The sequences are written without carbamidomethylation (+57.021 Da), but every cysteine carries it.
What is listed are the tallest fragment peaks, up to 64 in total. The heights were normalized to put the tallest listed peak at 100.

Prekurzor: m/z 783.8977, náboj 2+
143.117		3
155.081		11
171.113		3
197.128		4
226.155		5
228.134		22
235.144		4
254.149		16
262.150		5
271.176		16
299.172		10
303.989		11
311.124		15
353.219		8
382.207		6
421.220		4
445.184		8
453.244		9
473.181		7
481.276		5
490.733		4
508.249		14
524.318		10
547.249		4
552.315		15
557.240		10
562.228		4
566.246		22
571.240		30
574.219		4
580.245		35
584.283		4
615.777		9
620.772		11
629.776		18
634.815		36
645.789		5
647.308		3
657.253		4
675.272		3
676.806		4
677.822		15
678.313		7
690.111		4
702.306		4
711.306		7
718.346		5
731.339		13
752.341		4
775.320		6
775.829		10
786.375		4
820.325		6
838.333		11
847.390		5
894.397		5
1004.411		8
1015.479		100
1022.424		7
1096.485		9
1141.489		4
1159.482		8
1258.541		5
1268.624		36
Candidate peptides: {"VAGAPGVPAEASGEQAR": "high, 99%"}
Chemical formula: C65H107N21O24 | Precursor error: +0.7 ppm | Share of listed intensity explained: 43% | From protein: Centrosomal protein 170B (CEP170B, G3X6H0) | Residues: 403-419 | Taxon: Bos taurus | Order taken from the database: V1-A2, P5-G6, P8-A9, S12-R17
Fragment matches:
a(2): 143.117
b(2): 171.113
b(3): 228.134
internal PGV: 254.149
a(4): 271.176
b(4): 299.172
b(6): 453.244
y(10)^2: 508.249
a(7): 524.318
b(7): 552.315
y(13)^2: 634.815
y(6): 647.308
y(7): 718.346
y(8): 847.390
y(10): 1015.479
y(13): 1268.624

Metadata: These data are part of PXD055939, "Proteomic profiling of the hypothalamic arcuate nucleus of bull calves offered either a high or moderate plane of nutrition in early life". Material from Bos taurus was analysed. Recorded for this sample: material: hypothalamic arcuate nucleus. The digestion used trypsin. Precursors were fragmented using HCD; instrument: Q Exactive HF.